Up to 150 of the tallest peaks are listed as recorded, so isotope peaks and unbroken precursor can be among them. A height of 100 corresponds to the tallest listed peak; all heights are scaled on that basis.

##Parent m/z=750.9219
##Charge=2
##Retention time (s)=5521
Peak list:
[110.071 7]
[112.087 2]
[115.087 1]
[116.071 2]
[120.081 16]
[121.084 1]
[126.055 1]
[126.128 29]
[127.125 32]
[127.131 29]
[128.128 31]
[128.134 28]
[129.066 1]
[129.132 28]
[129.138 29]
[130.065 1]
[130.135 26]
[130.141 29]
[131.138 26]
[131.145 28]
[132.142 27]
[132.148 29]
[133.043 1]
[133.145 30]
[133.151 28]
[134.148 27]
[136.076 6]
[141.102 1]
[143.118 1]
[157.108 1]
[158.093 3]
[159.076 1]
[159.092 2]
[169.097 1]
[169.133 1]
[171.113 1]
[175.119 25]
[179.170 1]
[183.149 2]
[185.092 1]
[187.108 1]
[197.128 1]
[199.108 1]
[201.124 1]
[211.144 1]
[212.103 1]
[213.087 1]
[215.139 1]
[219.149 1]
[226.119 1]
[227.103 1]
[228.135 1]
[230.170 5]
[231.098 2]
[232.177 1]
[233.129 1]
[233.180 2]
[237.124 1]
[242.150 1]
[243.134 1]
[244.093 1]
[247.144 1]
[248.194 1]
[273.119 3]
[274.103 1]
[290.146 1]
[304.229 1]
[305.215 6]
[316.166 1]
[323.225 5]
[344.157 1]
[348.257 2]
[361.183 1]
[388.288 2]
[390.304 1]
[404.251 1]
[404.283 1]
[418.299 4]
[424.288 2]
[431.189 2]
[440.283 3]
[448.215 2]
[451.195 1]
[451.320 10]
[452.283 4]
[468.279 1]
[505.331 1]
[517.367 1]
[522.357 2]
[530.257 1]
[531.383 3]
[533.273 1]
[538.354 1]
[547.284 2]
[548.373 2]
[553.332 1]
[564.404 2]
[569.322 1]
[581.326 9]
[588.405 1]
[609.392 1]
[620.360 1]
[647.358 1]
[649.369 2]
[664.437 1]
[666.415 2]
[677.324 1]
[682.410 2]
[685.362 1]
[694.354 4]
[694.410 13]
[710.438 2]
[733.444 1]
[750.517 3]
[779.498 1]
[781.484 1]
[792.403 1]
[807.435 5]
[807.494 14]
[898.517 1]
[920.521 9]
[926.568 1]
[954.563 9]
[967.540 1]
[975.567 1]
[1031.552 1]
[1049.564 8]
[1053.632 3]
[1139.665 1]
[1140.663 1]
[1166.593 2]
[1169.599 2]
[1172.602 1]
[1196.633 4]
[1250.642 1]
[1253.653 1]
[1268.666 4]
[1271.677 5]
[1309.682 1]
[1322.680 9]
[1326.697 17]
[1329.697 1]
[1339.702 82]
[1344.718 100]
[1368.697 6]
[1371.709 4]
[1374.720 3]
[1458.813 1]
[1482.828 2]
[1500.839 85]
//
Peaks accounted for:
y1 +R 175.119
y2 +D 290.146
y3 +A 361.183
y4 +S 448.215
y5 +V 547.284
y6 +F 694.354
y7 +I 807.435
y8 +I 920.521
y9 +E 1049.564
b1 +[TMTpro]-F 452.283
b2 +E 581.326
b3 +I 694.410
b4 +I 807.494
b5 +F 954.563
b6 +V 1053.632
b7 +S 1140.663
y1-18 157.108
y1-17 158.093
y2-17 273.119
y3-17 344.157
y4-17 431.189
y5-17 530.257
y6-17 677.324
y9-18 1031.552
a1 424.288
a2 553.332
a3 666.415
a4 779.498
a5 926.568
precursor 1500.839
int. SAD 274.103
Imm-R-17 112.087
Imm-F 120.081
tag ion 305.215
reporter 126.128
reporter 127.125
reporter 127.131
reporter 128.128
reporter 128.134
reporter 129.132
reporter 129.138
reporter 130.135
reporter 130.141
reporter 131.138
reporter 131.145
reporter 132.142
reporter 132.148
reporter 133.145
reporter 133.151
reporter 134.148
Imm-F isotope 121.084
Peptide candidates:
#1 [TMTpro]-FEIIFVSADR | very high, 99%
PTMs: a TMTpro tag on the N-terminus | Elemental formula: C64[13C]7H110N14[15N]2O19 | From protein: Nucleoredoxin (Nxn, A0A8I6A4C2) | Location: 229-238 | Taxon: Rattus norvegicus | Observed mass: 1499.829 Da | Order not fixed by the main ion series: none

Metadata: The material is from Rattus norvegicus. Protein cleavage by trypsin. Spectra from Q Exactive HF.